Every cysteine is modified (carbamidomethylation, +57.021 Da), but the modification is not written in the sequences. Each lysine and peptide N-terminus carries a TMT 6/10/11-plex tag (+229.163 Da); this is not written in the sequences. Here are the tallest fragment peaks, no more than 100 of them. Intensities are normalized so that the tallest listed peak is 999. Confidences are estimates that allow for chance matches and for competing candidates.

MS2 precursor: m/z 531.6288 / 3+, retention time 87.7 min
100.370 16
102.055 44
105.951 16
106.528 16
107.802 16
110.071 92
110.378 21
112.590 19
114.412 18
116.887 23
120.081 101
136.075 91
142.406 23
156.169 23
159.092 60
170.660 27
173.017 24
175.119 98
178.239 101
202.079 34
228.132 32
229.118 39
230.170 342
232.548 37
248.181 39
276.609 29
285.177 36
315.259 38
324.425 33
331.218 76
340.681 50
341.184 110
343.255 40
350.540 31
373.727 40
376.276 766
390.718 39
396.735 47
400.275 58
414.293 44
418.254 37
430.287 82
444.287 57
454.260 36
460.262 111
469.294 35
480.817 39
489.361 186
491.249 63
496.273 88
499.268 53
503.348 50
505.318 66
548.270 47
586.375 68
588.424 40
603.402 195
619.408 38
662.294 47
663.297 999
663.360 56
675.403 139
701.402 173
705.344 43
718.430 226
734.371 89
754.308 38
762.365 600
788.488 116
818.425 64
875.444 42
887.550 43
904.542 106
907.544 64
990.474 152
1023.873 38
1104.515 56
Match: TCGDVLDNLK
Match confidence: secure
Close rivals: -
Modifications: only the fixed ones; Precursor error: +0.0 ppm; Share of listed intensity explained: 58%; Backbone bonds with an ion: 9 of 9; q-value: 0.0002; Protein match: PABS domain-containing protein (SMS, A0ABI7VXD0); Position in protein: 346-355; Precursor neutral mass: 1591.865 Da; Residues the ladder does not order: none
Fragment ions:
663.297	b4
376.276	y1
762.365	b5
230.170	intact tag
718.430	y4
603.402	y3
489.361	y2
701.402	y4-NH3
990.474	b7
734.371	a5
331.218	b1
586.375	y3-NH3
491.249	b2
1104.515	b8
548.270	b3
875.444	b6
229.118	internal LD
228.132	internal NL

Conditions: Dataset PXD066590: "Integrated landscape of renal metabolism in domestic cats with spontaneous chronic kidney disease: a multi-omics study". Species: Felis catus. Recorded for this sample: material: kidney medulla. Proteolysis: trypsin. Data were collected on Orbitrap Fusion Lumos.